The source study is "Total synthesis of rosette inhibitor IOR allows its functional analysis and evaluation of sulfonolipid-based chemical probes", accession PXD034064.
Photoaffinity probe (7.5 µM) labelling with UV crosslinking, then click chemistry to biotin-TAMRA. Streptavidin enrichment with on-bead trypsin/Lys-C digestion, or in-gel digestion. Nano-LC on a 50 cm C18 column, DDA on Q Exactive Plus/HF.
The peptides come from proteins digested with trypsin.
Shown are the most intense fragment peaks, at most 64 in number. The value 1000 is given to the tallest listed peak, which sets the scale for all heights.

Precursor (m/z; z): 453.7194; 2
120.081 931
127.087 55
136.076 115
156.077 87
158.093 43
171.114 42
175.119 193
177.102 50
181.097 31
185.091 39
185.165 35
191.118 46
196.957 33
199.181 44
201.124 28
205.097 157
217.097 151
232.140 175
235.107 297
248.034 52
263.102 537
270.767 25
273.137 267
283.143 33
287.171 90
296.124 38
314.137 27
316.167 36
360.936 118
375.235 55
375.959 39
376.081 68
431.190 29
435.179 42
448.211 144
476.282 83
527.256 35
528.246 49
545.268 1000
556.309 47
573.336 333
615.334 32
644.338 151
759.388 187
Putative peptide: FDVPSEGR, confident, 98%
Elemental formula: C39H59N11O14
Monoisotopic mass: 905.4243 Da
Mass error: -0.1 ppm
Backbone bonds with an ion: 5 of 7
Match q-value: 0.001
Neutral mass: 905.424 Da
Fragment assignments: Imm-F 120.081 | y1-NH3 158.093 | y1 175.119 | int. PS 185.091 | y2 232.140 | a2 235.107 | b2 263.102 | y5 2+ 273.137 | int. PSE-H2O 296.124 | int. PSE 314.137 | y4-NH3 431.190 | y4 448.211 | y5-H2O 527.256 | b5-H2O 528.246 | y5 545.268 | y6 644.338